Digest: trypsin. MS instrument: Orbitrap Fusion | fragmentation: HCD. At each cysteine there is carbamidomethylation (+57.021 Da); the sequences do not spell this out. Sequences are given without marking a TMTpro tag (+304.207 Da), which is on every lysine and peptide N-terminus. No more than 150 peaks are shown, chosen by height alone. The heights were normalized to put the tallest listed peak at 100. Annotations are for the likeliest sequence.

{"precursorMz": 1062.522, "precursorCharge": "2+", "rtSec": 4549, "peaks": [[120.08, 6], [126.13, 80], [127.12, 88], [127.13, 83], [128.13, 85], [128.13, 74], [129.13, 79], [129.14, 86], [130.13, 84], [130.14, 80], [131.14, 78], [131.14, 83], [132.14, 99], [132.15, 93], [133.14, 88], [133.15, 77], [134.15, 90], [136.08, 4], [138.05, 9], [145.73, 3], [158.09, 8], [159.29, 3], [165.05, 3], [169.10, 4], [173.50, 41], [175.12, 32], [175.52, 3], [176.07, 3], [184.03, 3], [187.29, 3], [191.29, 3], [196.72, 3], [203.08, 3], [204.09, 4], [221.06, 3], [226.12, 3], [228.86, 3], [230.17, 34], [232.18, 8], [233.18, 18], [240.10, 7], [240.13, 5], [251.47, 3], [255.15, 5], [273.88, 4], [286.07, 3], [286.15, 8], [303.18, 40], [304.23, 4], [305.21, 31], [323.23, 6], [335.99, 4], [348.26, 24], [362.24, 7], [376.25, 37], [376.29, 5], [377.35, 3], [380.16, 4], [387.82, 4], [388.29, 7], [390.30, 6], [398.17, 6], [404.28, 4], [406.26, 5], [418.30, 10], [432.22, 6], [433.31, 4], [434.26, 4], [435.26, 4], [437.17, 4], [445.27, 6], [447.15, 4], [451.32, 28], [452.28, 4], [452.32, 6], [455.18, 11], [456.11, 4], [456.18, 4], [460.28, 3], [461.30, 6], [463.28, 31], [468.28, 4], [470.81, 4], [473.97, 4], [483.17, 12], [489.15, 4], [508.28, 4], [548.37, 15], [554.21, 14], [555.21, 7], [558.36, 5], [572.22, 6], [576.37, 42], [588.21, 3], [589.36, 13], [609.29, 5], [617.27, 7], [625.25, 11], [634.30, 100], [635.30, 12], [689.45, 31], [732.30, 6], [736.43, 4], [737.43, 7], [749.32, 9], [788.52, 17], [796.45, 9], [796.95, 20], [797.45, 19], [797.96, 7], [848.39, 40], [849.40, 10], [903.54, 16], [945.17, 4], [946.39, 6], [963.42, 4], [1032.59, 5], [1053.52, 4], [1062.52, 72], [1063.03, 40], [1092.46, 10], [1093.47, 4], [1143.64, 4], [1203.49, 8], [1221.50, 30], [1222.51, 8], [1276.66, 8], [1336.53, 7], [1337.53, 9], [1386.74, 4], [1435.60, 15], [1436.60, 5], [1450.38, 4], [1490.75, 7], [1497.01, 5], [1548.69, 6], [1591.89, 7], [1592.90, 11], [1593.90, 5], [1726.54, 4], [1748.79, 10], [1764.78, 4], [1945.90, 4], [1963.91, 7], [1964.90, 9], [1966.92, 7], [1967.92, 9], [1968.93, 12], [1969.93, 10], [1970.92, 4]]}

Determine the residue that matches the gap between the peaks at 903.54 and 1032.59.
The residue matching the gap of 129.05 is glutamate (E), residue mass 129.04.

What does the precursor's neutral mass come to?
Mass (neutral) 2123.029 Da, computed as (m/z − 1.00728) × 2.

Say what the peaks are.
175.12 (y1 +R), 303.18 (y2 +Q), 432.22 (y3 +E), 634.30 (y5 +AM), 749.32 (y6 +D), 848.39 (y7 +V), 963.42 (y8 +D), 1092.46 (y9 +E), 1221.50 (y10 +E), 1336.53 (y11 +D), 1435.60 (y12 +V), 1548.69 (y13 +L), 1748.79 (y15 +SL), 376.25 (b1 +A), 463.28 (b2 +S), 576.37 (b3 +L), 689.45 (b4 +L), 788.52 (b5 +V), 903.54 (b6 +D), 1032.59 (b7 +E), 1276.66 (b9 +ED), 1490.75 (b11 +VD), 158.09 (y1-NH3), 286.15 (y2-NH3), 617.27 (y5-NH3), 732.30 (y6-NH3), 946.39 (y8-NH3), 1203.49 (y10-H2O), 445.27 (b2-H2O), 558.36 (b3-H2O), 348.26 (a1), 548.37 (a3), 1053.52 (precursor-H2O++), 1062.52 (precursor++), 447.15 (int DAME), 489.15 (int DEED), 305.21 (whole tag), 126.13 (reporter ion), 127.12 (reporter ion), 127.13 (reporter ion), 128.13 (reporter ion), 128.13 (reporter ion), 129.13 (reporter ion), 129.14 (reporter ion), 130.13 (reporter ion), 130.14 (reporter ion), 131.14 (reporter ion), 131.14 (reporter ion), 132.14 (reporter ion), 132.15 (reporter ion), 133.14 (reporter ion), 133.15 (reporter ion), 134.15 (reporter ion), 635.30 (y5 M+1), 849.40 (y7 M+1), 1063.03 (precursor++ M+1), 1093.47 (y9 M+1), 1222.51 (y10 M+1), 1337.53 (y11 M+1), 1436.60 (y12 M+1)

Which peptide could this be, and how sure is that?
ASLLVDEEDVDAMEQR (0.99)